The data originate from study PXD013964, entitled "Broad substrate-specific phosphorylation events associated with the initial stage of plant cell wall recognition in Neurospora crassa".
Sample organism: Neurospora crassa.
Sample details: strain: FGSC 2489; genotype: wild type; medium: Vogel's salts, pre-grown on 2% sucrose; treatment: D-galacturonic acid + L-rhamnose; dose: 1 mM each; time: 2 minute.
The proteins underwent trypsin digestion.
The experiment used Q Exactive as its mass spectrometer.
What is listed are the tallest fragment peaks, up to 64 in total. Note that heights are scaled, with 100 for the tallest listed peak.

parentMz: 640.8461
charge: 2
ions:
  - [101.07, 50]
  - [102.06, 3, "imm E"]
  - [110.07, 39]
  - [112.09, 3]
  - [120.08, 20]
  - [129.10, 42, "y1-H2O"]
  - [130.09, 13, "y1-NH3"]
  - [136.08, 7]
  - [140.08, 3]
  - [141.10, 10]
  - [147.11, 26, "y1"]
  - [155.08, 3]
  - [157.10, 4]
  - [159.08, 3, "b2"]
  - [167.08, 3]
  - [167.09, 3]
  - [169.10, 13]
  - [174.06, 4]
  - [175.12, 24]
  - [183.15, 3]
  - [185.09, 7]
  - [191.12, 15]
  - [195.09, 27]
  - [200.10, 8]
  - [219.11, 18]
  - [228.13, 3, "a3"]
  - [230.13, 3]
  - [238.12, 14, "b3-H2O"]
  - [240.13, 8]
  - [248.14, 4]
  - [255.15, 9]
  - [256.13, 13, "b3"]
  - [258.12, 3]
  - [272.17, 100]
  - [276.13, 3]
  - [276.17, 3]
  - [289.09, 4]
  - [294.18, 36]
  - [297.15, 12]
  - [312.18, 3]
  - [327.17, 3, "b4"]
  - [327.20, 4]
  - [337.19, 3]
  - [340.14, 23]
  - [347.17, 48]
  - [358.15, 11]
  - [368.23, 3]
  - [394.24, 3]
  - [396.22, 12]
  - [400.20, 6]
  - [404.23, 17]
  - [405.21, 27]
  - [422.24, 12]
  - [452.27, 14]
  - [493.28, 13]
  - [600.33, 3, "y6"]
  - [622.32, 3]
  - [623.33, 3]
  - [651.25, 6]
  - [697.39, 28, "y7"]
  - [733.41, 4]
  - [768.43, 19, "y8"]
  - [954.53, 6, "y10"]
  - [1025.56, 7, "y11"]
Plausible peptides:
- ASPASVAPGGPIEK [0.99]
Mods: none | Chemical formula: C56H93N15O19 | Monoisotopic mass: 1279.6772 Da | Matched intensity: 22% | Taxon: Neurospora crassa | Observed mass: 1279.678 Da | Order not shown by the fragments: A1-S2, S5-V6, G9-E13